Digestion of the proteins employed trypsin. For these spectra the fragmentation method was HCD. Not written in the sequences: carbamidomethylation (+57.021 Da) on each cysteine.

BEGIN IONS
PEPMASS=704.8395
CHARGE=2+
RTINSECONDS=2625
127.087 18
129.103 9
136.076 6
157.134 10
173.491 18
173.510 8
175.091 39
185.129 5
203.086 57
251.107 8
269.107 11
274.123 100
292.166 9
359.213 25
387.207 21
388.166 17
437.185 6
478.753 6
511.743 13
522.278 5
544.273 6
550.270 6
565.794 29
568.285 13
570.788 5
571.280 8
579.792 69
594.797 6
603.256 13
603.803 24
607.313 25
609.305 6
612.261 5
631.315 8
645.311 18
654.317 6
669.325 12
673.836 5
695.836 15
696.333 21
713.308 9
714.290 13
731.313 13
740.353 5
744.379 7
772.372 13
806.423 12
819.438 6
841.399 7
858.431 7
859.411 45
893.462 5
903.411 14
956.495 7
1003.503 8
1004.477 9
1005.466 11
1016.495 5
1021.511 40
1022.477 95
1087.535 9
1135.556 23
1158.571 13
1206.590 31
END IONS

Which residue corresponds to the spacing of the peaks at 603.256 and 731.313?
The distance between the peaks is 128.057, which fits the residue mass of glutamine (Q), 128.059.

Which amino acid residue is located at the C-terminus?
It is threonine (T).

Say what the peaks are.
251.107: y2, 388.166: y3, 603.256: y5, 731.313: y6, 859.411: y7, 1022.477: y8, 511.743: y8^2, 1135.556: y9, 568.285: y9^2, 1206.590: y10, 603.803: y10^2, 669.325: y11^2, 203.086: b2, 274.123: b3, 387.207: b4, 550.270: b5, 806.423: b7, 893.462: b8, 1021.511: b9, 1158.571: b10, 579.792: b10^2, 645.311: b11^2, 713.308: y6-H2O, 714.290: y6-NH3, 841.399: y7-H2O, 594.797: y10-H2O^2, 1003.503: b9-H2O, 570.788: b10-H2O^2, 571.280: b10-NH3^2, 175.091: a2, 359.213: a4, 522.278: a5, 695.836: parent-H2O^2, 696.333: parent-NH3^2, 157.134: int AI-CO, 185.129: int AI, 269.107: int HM, 292.166: int YK, 136.076: imm. Y

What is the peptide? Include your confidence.
AMAIYKQSQHMT
How sure: near certain, 99%
Close rivals: nothing close